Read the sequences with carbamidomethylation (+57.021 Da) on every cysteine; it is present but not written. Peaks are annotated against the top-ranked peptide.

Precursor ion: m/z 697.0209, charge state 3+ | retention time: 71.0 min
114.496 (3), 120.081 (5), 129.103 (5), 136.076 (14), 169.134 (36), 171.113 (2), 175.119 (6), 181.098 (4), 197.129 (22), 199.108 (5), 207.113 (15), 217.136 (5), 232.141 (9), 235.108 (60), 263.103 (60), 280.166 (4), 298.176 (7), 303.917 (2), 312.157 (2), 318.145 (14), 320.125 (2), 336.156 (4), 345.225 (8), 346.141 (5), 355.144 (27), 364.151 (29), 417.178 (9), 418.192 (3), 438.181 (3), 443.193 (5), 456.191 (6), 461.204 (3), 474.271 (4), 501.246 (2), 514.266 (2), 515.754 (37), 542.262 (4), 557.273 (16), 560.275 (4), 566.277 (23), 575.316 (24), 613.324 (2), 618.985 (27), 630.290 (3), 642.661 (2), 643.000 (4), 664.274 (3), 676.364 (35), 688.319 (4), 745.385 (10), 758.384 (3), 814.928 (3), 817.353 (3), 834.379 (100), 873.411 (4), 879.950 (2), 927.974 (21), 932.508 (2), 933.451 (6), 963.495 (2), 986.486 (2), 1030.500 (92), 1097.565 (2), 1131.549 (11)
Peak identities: imm F = 120.081 | imm Y = 136.076 | y1 = 175.119 | a2 = 207.113 | b2 = 235.108 | b4-H2O = 443.193 | b4 = 461.204 | y3 = 501.246 | y14^3 = 618.985 | y4 = 630.290 | y15^3 = 642.661 | y15^3 isotope = 643.000 | y5 = 758.384 | y12^2 = 814.928 | y6 = 873.411 | y14^2 = 927.974 | y15^2 = 963.495
Best hit: YAPEFREPLIDKEYYR (near certain, 99%)
Formula: C98H141N23O28; Mass error: +4.4 ppm; Share of listed intensity explained: 21%; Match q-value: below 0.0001; Protein match: Small ribosomal subunit protein uS7m (Mrps7, Q80X85); Residues: 37-52; Species: Mus musculus; Neutral mass: 2088.041 Da

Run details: The sample comes from Mus musculus. Experimental condition: genotype: wild type; health: healthy. For digestion, trypsin was used. Instrument: Q Exactive HF-X; fragmentation: HCD.